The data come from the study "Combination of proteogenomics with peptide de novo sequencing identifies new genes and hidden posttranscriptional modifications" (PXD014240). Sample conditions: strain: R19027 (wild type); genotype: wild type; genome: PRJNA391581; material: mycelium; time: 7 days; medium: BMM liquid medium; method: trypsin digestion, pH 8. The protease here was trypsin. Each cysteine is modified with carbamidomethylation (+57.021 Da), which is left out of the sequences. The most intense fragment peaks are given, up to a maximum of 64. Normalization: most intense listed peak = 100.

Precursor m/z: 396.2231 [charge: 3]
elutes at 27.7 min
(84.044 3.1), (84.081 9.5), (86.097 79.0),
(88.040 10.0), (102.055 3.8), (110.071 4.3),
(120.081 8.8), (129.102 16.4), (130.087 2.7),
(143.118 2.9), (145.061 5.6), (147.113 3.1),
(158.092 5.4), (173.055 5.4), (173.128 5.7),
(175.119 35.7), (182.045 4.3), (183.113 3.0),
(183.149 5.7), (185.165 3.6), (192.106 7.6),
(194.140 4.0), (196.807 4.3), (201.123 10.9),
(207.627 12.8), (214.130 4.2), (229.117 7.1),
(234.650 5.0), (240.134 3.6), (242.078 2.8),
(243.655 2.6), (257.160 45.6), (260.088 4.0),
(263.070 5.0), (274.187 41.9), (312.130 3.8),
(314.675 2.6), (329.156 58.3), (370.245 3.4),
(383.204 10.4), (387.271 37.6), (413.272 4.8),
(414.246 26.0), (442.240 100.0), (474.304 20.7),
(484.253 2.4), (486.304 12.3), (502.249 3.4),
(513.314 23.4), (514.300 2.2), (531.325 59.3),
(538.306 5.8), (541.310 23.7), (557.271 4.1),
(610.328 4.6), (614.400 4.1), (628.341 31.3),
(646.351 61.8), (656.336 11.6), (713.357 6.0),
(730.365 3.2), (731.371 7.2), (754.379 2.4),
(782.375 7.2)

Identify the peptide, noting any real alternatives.
GRDLVN[Deamidated]GSLVR
P(correct): 0.99

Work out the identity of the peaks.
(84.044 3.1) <none>, (84.081 9.5) <none>, (86.097 79.0) <imm. L/I>,
(88.040 10.0) <imm. D>, (102.055 3.8) <none>, (110.071 4.3) <none>,
(120.081 8.8) <none>, (129.102 16.4) <none>, (130.087 2.7) <none>,
(143.118 2.9) <none>, (145.061 5.6) <internal GS>, (147.113 3.1) <none>,
(158.092 5.4) <y1-17>, (173.055 5.4) <internal N[Deamidated]G>, (173.128 5.7) <internal SL-28>,
(175.119 35.7) <y1>, (182.045 4.3) <none>, (183.113 3.0) <internal SL-18>,
(183.149 5.7) <none>, (185.165 3.6) <none>, (192.106 7.6) <none>,
(194.140 4.0) <y3^2+>, (196.807 4.3) <none>, (201.123 10.9) <internal SL>,
(207.627 12.8) <none>, (214.130 4.2) <b2>, (229.117 7.1) <internal DL>,
(234.650 5.0) <none>, (240.134 3.6) <none>, (242.078 2.8) <internal N[Deamidated]GS-18>,
(243.655 2.6) <none>, (257.160 45.6) <y2-17>, (260.088 4.0) <internal N[Deamidated]GS>,
(263.070 5.0) <none>, (274.187 41.9) <y2>, (312.130 3.8) <b3-17>,
(314.675 2.6) <y6-18^2+>, (329.156 58.3) <b3>, (370.245 3.4) <y3-17>,
(383.204 10.4) <none>, (387.271 37.6) <y3>, (413.272 4.8) <none>,
(414.246 26.0) <a4>, (442.240 100.0) <b4>, (474.304 20.7) <y4>,
(484.253 2.4) <none>, (486.304 12.3) <none>, (502.249 3.4) <none>,
(513.314 23.4) <y5-18>, (514.300 2.2) <y5-17>, (531.325 59.3) <y5>,
(538.306 5.8) <none>, (541.310 23.7) <b5>, (557.271 4.1) <none>,
(610.328 4.6) <none>, (614.400 4.1) <none>, (628.341 31.3) <y6-18>,
(646.351 61.8) <y6>, (656.336 11.6) <b6>, (713.357 6.0) <b7>,
(730.365 3.2) <none>, (731.371 7.2) <none>, (754.379 2.4) <none>,
(782.375 7.2) <b8-18>

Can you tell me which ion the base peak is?
m/z 442.240 is labelled b4, which refers to the first 4 residues (GRDL), charge 1+.

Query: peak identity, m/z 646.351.
The peak at m/z 646.351 is the ion y6, which here means the last 6 residues (NGSLVR), charge 1+.